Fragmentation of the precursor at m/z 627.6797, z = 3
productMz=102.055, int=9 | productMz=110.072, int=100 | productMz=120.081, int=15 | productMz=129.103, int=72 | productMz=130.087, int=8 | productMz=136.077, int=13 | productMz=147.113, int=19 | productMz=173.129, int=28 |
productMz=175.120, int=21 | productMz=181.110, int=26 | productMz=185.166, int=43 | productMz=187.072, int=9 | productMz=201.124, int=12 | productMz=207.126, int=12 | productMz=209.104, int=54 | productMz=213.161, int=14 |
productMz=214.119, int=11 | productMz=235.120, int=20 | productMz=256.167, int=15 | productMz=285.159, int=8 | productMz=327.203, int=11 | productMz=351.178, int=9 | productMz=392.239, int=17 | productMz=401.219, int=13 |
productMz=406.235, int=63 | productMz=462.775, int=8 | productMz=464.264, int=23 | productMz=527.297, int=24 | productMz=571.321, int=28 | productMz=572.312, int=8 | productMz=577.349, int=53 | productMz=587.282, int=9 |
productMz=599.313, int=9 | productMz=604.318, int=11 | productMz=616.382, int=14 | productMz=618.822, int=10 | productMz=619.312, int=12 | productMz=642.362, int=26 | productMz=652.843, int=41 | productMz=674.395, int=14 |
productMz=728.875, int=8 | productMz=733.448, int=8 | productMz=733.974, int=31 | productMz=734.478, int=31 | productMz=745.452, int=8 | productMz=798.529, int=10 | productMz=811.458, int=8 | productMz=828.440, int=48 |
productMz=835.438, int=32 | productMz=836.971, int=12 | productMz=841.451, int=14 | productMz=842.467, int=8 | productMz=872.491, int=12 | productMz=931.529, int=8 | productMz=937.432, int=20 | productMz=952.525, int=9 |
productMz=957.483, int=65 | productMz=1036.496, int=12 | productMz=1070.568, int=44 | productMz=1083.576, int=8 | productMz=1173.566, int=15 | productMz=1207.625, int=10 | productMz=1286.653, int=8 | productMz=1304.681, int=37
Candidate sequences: {"HAAALLPHIEWAGLPER": "99%"}
Mods: none
Mass error: +6.1 ppm
Explained intensity: 60%
Cleavages seen: 13 of 16
Source protein: 5'-nucleotidase SurE (surE, Q72A55)
Location: 142-158
Protein's organism: Nitratidesulfovibrio vulgaris
Neutral mass: 1880.017 Da
Residues whose order the peaks leave open: G13-L14, P15-E16
Assignments:
productMz=102.055, int=9, assignment=E immonium | productMz=110.072, int=100, assignment=H immonium | productMz=120.081, int=15, assignment=unknown | productMz=129.103, int=72, assignment=unknown | productMz=130.087, int=8, assignment=unknown | productMz=136.077, int=13, assignment=unknown | productMz=147.113, int=19, assignment=unknown | productMz=173.129, int=28, assignment=unknown |
productMz=175.120, int=21, assignment=y1 | productMz=181.110, int=26, assignment=a2 | productMz=185.166, int=43, assignment=unknown | productMz=187.072, int=9, assignment=unknown | productMz=201.124, int=12, assignment=unknown | productMz=207.126, int=12, assignment=int PH-CO | productMz=209.104, int=54, assignment=b2 | productMz=213.161, int=14, assignment=unknown |
productMz=214.119, int=11, assignment=int AAA | productMz=235.120, int=20, assignment=int PH | productMz=256.167, int=15, assignment=int AAL | productMz=285.159, int=8, assignment=unknown | productMz=327.203, int=11, assignment=int AAAL | productMz=351.178, int=9, assignment=b4 | productMz=392.239, int=17, assignment=unknown | productMz=401.219, int=13, assignment=y3 |
productMz=406.235, int=63, assignment=b8^2 | productMz=462.775, int=8, assignment=b9^2 | productMz=464.264, int=23, assignment=b5 | productMz=527.297, int=24, assignment=b10^2 | productMz=571.321, int=28, assignment=y5 | productMz=572.312, int=8, assignment=unknown | productMz=577.349, int=53, assignment=b6 | productMz=587.282, int=9, assignment=unknown |
productMz=599.313, int=9, assignment=unknown | productMz=604.318, int=11, assignment=y10^2 | productMz=616.382, int=14, assignment=unknown | productMz=618.822, int=10, assignment=unknown | productMz=619.312, int=12, assignment=unknown | productMz=642.362, int=26, assignment=y6 | productMz=652.843, int=41, assignment=y11^2 | productMz=674.395, int=14, assignment=b7 |
productMz=728.875, int=8, assignment=unknown | productMz=733.448, int=8, assignment=unknown | productMz=733.974, int=31, assignment=unknown | productMz=734.478, int=31, assignment=unknown | productMz=745.452, int=8, assignment=unknown | productMz=798.529, int=10, assignment=unknown | productMz=811.458, int=8, assignment=b8 | productMz=828.440, int=48, assignment=y7 |
productMz=835.438, int=32, assignment=unknown | productMz=836.971, int=12, assignment=y15^2 | productMz=841.451, int=14, assignment=unknown | productMz=842.467, int=8, assignment=unknown | productMz=872.491, int=12, assignment=y16^2 | productMz=931.529, int=8, assignment=unknown | productMz=937.432, int=20, assignment=unknown | productMz=952.525, int=9, assignment=unknown |
productMz=957.483, int=65, assignment=y8 | productMz=1036.496, int=12, assignment=unknown | productMz=1070.568, int=44, assignment=y9 | productMz=1083.576, int=8, assignment=unknown | productMz=1173.566, int=15, assignment=unknown | productMz=1207.625, int=10, assignment=y10 | productMz=1286.653, int=8, assignment=unknown | productMz=1304.681, int=37, assignment=y11

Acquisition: Species in the dataset: Nitratidesulfovibrio vulgaris str. Hildenborough and Methanococcus maripaludis S2. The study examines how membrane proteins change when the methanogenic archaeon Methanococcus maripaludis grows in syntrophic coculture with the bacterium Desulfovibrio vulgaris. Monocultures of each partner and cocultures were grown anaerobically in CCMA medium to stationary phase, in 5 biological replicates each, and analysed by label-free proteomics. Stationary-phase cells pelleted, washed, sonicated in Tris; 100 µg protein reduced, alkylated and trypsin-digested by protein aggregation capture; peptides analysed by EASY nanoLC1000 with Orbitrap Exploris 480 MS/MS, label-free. Experimental condition: material: whole cells; medium: CCMA medium, anaerobic, 37 °C; time: stationary phase. The digesting enzyme was trypsin. Mass spectrometer: Orbitrap Exploris 480. Fragmentation method: HCD.